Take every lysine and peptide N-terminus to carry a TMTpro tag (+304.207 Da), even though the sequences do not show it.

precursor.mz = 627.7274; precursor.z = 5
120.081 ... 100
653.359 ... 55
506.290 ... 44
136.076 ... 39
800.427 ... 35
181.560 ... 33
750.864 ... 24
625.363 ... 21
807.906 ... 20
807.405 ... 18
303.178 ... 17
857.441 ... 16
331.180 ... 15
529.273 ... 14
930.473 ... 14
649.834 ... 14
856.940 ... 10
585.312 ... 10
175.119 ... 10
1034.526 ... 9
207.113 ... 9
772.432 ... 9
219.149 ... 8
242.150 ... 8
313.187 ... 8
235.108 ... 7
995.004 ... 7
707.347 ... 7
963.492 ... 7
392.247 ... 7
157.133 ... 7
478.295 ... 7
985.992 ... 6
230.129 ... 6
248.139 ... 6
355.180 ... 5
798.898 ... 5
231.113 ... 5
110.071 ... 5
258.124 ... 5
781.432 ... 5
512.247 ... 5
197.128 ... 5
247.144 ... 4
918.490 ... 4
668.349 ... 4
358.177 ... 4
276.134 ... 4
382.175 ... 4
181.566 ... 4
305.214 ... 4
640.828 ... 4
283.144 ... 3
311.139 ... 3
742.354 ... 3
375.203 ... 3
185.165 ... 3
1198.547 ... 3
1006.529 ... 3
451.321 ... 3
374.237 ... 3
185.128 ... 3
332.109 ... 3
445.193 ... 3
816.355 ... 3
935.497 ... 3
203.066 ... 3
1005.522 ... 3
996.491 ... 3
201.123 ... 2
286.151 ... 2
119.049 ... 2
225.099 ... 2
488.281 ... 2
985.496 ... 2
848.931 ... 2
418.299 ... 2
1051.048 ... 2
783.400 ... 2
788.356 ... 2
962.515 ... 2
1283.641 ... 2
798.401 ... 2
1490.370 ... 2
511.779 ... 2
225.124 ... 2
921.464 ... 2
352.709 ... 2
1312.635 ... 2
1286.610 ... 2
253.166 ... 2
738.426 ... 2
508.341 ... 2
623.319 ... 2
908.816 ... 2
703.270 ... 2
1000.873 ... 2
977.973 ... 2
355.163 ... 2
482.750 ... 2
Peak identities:
ion	m/z
y1+ +R	175.12
y2+ +Q	303.18
y4+ +PE	529.27
y8++	511.78
y9++ +F	585.31
y10++ +E	649.83
y11++ +D	707.35
y12++ +S	750.86
y13++ +L	807.41
y14++ +V	856.94
y15++ +F	930.47
y17++ +IQ	1051.05
b1+ +S	392.25
b2+ +N	506.29
b3+ +F	653.36
b4+ +F	800.43
b5+ +Y	963.49
b6+ +A	1034.53
y2-NH3+	286.15
y4-NH3+	512.25
y5-NH3+	668.35
y6-NH3+	781.43
y7-NH3+	918.49
y8-NH3+	1005.52
y10-H2O++	640.83
y12-NH3++	742.35
y13-H2O++	798.40
y13-NH3++	798.90
y15-H2O++	921.46
y16-H2O++	985.50
y16-NH3++	985.99
b2-H2O+	488.28
b4-NH3+	783.40
a2+	478.30
a3+	625.36
a4+	772.43
a5+	935.50
a6+	1006.53
internal-AI-CO	157.13
internal-AI	185.13
internal-LS	201.12
internal-SD	203.07
internal-YA-CO	207.11
internal-FV-CO	219.15
internal-SH	225.10
internal-YA	235.11
internal-IQ	242.15
internal-FV	247.14
internal-QF-CO	248.14
internal-QF	276.13
internal-FY-CO	283.14
internal-FY	311.14
internal-AIQ	313.19
internal-SDE	332.11
internal-PEQ	355.16
internal-QFV	375.20
internal-FYA	382.18
internal-LSDE	445.19
imm H	110.07
imm F	120.08
imm Y	136.08
intact tag	305.21
y13++ iso1	807.91
y14++ iso1	857.44
Peptide: SNFFYAIQFVLSDEFSHLRPEQR
Reliability: very strong
Modified residues: only the fixed ones
Formula: C139[13C]7H213N35[15N]2O40
Theoretical neutral mass: 3133.5946 Da
Explained intensity: 82%
Organism: Homo sapiens
Order not fixed by the main ion series: I7-Q8, S16-R19, P20-E21

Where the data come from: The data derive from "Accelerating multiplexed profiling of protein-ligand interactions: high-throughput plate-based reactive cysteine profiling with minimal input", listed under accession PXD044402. This sample is of Homo sapiens origin. Enzyme: trypsin. The measurements used Orbitrap Eclipse as the mass spectrometer and HCD for fragmentation.